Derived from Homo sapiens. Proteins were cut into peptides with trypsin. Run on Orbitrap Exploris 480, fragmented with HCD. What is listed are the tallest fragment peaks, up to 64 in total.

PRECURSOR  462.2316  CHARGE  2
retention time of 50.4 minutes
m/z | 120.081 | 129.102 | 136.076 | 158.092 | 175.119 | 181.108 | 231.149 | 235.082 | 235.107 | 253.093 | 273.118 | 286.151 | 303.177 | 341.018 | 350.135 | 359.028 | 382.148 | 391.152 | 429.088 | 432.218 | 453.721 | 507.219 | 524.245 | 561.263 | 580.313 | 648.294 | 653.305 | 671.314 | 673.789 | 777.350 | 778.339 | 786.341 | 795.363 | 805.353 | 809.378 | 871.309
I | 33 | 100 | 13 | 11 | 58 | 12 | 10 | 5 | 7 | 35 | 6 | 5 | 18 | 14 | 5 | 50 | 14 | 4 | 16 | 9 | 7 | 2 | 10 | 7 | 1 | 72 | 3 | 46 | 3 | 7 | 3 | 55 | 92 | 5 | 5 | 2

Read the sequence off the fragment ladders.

Precursor: m/z 462.2316; charge: 2+; neutral mass: 922.449 Da.

y series, C-terminal end first, starting from the mass of water plus a proton (19.018):
y1 175.119: +156.101 = R
y2 303.177: +128.058 = Q
y3 432.218: +129.041 = E
y4 561.263: +129.045 = E
y5 648.294: +87.031 = S
y6 795.363: +147.069 = F
How far from the last y ion to MH+? 128.09 = K

The matching peptide is KFSEEQR; 922.451 Da is its calculated mass.

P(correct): 0.99
Fragment matches: 120.081 [imm F] | 158.092 [y1-NH3] | 175.119 [y1] | 235.107 [int(FS)] | 286.151 [y2-NH3] | 303.177 [y2] | 432.218 [y3] | 453.721 [prec-NH3 2+] | 561.263 [y4] | 648.294 [y5] | 777.350 [y6-H2O] | 778.339 [y6-NH3] | 795.363 [y6]